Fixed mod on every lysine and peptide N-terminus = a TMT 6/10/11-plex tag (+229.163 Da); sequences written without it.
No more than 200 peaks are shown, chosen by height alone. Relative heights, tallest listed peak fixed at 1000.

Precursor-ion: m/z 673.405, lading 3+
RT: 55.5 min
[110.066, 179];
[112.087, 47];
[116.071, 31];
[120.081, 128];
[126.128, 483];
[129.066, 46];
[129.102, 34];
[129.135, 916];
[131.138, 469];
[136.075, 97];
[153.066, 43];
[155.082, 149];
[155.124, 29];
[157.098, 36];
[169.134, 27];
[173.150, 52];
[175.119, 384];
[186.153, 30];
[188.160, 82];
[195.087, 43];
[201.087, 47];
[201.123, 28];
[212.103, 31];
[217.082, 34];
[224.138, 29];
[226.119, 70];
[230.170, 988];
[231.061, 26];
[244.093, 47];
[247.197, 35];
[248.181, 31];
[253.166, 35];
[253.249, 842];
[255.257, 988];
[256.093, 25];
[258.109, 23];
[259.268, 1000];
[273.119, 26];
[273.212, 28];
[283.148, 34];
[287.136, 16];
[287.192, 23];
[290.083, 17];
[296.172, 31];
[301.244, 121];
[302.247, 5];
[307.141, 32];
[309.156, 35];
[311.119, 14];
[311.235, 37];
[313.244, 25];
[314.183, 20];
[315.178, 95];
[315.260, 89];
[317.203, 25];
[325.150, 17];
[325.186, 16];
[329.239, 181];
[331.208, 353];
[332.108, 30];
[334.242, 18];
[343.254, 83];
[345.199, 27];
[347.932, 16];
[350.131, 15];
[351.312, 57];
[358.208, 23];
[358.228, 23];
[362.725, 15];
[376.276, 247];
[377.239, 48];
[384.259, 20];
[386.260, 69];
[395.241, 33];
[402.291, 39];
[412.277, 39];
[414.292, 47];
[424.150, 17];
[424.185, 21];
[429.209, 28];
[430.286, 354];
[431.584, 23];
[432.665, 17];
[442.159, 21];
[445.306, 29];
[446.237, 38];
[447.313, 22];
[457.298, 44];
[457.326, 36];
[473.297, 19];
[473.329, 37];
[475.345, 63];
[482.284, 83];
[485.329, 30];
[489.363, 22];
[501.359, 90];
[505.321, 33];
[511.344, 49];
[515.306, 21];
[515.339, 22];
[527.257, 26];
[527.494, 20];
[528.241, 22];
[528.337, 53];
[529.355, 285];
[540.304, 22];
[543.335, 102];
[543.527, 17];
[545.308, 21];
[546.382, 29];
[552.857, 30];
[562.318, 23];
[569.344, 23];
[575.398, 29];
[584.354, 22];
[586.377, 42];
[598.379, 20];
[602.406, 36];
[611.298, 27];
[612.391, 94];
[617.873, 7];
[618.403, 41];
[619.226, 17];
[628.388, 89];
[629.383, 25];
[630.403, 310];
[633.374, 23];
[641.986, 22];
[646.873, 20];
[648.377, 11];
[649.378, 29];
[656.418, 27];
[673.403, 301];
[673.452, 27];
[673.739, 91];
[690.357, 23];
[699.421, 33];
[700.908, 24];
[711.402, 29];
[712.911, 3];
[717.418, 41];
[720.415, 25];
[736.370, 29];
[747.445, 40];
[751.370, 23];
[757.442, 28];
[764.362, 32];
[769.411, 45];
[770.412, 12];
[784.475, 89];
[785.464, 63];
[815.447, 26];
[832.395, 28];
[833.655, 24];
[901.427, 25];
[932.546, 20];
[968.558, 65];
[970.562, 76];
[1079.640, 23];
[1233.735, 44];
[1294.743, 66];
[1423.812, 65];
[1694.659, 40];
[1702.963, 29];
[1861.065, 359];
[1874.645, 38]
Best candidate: LAELEEKELEK
Match probability: 0.90
Formula: C82[13C]12H159N16[15N]3O28 | Calculated monoisotopic mass: 2017.1916 Da | Explained intensity: 30% | From protein: Coiled-coil domain-containing protein (KIW84_050018, A0A9D5ABG0) | Organism: Pisum sativum
Explained peaks:
- 126.13: reporter ion
- 129.14: reporter ion
- 131.14: reporter ion
- 230.17: cleaved tag
- 253.17: y2++
- 315.26: a1
- 343.25: b1
- 376.28: y1
- 414.29: b2
- 505.32: y2
- 515.34: a3
- 543.34: b3
- 552.86: y5++
- 618.40: y3
- 656.42: b4
- 673.40: precursor+++
- 673.74: precursor+++ iso1
- 700.91: b8++
- 747.45: y4
- 757.44: b9++
- 785.46: b5
- 1233.74: y6

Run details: The origin of the sample is Lathyrus oleraceus subsp. oleraceus. Yellow pea seeds were treated with radio frequency processing and the protein isolate was analysed by TMT-labelled global proteomics. Runs are fractions of two TMT plexes; the mixed conditions are labelled within each run. Digestion protease: trypsin. Measurements were performed with Q Exactive as the instrument.